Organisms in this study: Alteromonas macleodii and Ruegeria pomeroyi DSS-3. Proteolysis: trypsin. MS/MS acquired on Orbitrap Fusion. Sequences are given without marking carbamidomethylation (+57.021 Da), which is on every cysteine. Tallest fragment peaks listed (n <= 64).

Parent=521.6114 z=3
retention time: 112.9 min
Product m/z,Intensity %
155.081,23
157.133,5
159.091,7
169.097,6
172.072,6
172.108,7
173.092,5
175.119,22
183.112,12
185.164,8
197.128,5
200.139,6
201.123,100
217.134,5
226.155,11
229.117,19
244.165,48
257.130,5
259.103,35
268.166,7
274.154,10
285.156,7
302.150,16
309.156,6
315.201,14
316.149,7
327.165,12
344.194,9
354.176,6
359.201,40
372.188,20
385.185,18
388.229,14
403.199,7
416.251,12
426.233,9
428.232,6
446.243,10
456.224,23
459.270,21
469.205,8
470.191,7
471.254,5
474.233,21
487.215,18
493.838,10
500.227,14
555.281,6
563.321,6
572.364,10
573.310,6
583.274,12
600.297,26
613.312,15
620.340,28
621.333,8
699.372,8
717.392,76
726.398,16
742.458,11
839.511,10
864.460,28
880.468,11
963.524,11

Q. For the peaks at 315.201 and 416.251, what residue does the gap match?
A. A difference of 101.050 is observed; it matches threonine (T), residue mass 101.048.

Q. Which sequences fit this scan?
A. DLSGNIVFPGFTAPK
Estimated probability: 0.99

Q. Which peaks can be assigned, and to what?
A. int PG = 155.081 | int AP = 169.097 | int GN = 172.072 | int TA = 173.092 | a_2+ = 201.123 | y_2-H2O+ = 226.155 | b_2+ = 229.117 | y_2+ = 244.165 | int SGN = 259.103 | int GNI = 285.156 | int FPG = 302.150 | y_3+ = 315.201 | b_3+ = 316.149 | int VFP = 344.194 | y_7++ = 359.201 | int LSGN = 372.188 | int PGFT = 403.199 | y_4+ = 416.251 | b_5-H2O+ = 469.205 | b_5-NH3+ = 470.191 | int PGFTA = 474.233 | b_5+ = 487.215 | y_5+ = 563.321 | b_6-NH3+ = 583.274 | b_6+ = 600.297 | y_6+ = 620.340 | b_7+ = 699.372 | y_7+ = 717.392 | y_8+ = 864.460 | y_9+ = 963.524

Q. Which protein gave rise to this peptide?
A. Xylulose kinase (xylB, Q5LV47, Ruegeria pomeroyi), residues 118 to 132.

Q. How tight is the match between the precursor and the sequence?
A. The calculated m/z comes out at 521.6120, for an error of -1.1 ppm.

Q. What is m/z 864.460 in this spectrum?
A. The peak at m/z 864.460 comes from y_8+, that is, the last 8 residues (FPGFTAPK), charge 1+.